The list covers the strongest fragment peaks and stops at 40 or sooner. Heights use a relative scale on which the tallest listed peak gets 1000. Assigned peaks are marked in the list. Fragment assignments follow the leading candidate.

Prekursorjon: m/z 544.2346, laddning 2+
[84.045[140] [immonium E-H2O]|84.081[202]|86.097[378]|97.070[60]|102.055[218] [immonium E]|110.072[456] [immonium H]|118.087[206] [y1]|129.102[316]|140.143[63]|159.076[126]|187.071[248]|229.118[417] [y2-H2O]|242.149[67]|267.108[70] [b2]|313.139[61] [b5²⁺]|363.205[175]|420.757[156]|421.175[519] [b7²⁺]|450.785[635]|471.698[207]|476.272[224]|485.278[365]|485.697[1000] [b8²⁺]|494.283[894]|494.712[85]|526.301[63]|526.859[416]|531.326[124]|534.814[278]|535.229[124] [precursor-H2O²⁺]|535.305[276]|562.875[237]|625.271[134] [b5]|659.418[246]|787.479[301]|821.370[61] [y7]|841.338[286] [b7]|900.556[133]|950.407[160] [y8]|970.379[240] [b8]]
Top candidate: HERSDSEEV (99%)
Molecular formula: C42H66N14O20 | Calculated mass: 1086.4578 Da | Error: -2.9 ppm | Matched intensity: 39% | Bonds covered: 5 of 8 | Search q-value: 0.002 | Protein's organism: Homo sapiens | Neutral mass: 1086.455 Da

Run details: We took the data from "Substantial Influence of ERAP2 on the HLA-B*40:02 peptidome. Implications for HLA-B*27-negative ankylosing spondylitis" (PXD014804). The analysed material came from Homo sapiens. Recorded for this sample: strain: HMy2.C1R transfected with HLA-B*40:02; material: B lymphoblastoid cells; extract: HLA class I-bound peptides (W6/32 immunoaffinity, acid elution). The peptides under study were measured in the absence of a protease digestion step. The instrument in this experiment was Q Exactive; ions were fragmented by HCD.